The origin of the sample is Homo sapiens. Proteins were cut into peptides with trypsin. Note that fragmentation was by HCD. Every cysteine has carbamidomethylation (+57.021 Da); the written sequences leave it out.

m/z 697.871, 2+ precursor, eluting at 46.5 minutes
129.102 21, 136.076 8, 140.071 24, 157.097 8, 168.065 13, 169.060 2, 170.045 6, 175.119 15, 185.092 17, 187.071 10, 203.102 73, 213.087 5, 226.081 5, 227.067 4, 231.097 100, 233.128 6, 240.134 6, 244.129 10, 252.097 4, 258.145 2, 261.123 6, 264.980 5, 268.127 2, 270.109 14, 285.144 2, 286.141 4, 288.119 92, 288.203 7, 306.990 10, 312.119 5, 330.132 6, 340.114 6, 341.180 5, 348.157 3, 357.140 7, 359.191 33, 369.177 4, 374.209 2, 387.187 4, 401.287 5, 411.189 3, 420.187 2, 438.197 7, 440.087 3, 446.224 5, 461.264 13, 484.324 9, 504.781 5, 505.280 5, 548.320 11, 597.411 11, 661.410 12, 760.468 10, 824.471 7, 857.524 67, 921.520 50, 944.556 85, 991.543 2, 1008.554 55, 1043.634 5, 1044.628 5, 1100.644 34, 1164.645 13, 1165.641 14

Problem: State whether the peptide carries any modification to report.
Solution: Yes. Mods: oxidation on M9.

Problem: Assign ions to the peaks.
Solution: y1 +R 175.119, y2 +I 288.203, y3 +L 401.287, y4 +M(ox) 548.320, y5 +L 661.410, y6 +Y 824.471, y7 +P 921.520, y7²⁺ 461.264, y8 +S 1008.554, y8²⁺ 504.781, y10 +GV 1164.645, b2 +TE 231.097, b3 +G 288.119, b4 +V 387.187, y4-CH4SO 484.324, y5-CH4SO 597.411, y6-CH4SO 760.468, y7-CH4SO 857.524, y8-CH4SO 944.556, y10-CH4SO 1100.644, b2-H2O 213.087, b3-H2O 270.109, b4-H2O 369.177, a2 203.102, a4 359.191, internal-GV-CO 129.102, internal-GV 157.097, internal-EG-H2O 169.060, internal-SP 185.092, internal-EG 187.071, internal-PY-CO 233.128, internal-GVS 244.129, internal-PY 261.123, internal-EGV-H2O 268.127, internal-EGV 286.141, internal-GVSP 341.180, internal-SPY 348.157, internal-PYL 374.209, imm Y 136.076, y8²⁺ M+1 505.280, y10 M+1 1165.641

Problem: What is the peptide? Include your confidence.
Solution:
1. TEGVSPYLM(ox)LIR	99%